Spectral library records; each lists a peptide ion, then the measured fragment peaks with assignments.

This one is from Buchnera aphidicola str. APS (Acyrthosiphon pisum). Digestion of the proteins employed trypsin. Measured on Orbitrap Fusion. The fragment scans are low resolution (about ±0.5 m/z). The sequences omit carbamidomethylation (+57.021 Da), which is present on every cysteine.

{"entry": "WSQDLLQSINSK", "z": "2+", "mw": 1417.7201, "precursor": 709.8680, "productMz": [159.02, 136.07, 548.31, 120.08, 187.16, 789.61, 129.12, 676.39, 130.12, 1232.79, 199.24, 173.14, 348.16, 598.39, 902.67, 1017.69, 201.09, 585.33, 170.04, 147.17, 500.22, 331.24, 229.19, 1145.74, 659.45, 357.20, 157.21, 215.24, 461.41, 175.13, 298.18, 234.22, 235.08, 185.19, 691.51, 311.18, 556.68, 228.19, 700.62, 257.12], "abundance": [100, 53, 42, 38, 38, 37, 35, 33, 31, 29, 28, 24, 23, 22, 22, 21, 21, 21, 21, 21, 21, 21, 20, 20, 20, 19, 19, 19, 18, 18, 17, 17, 16, 16, 16, 15, 15, 15, 15, 15], "ann": ["", "", "y5", "", "", "y7", "y1-H2O", "y6", "", "y11", "", "", "y3", "", "y8", "y9", "", "", "", "y1", "b4-NH3", "y3-NH3", "", "y10", "y6-NH3", "", "", "", "y4", "", "", "y2", "", "", "", "", "", "", "", ""]}
Probability: 99%

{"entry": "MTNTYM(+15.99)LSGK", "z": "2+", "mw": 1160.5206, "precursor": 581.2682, "productMz": [160.06, 129.10, 929.52, 205.09, 865.53, 815.47, 233.11, 147.10, 714.33, 551.32, 136.03, 528.58, 291.20, 204.25, 185.11, 130.11, 572.18, 490.45, 175.11, 751.49, 215.18, 404.27, 966.52, 199.15, 1030.61, 563.39, 650.38, 572.88, 456.38, 216.14, 157.13, 487.30, 187.25, 299.08, 503.81, 230.17, 424.39, 545.36, 507.36, 311.12], "abundance": [100, 69, 63, 55, 51, 43, 39, 39, 39, 36, 34, 33, 32, 31, 31, 31, 30, 28, 28, 27, 27, 27, 27, 27, 25, 24, 24, 24, 23, 23, 22, 22, 22, 21, 21, 21, 20, 19, 18, 18], "ann": ["", "y1-H2O", "y8", "a2", "", "y7", "b2", "y1", "y6", "y5", "immonium Y", "", "y3", "y2", "", "", "precursor-H2O++", "", "", "", "b2-H2O", "y4", "", "", "y9", "", "", "", "y8-H2O++", "", "", "", "", "", "", "", "", "", "", ""]}
Probability: 99%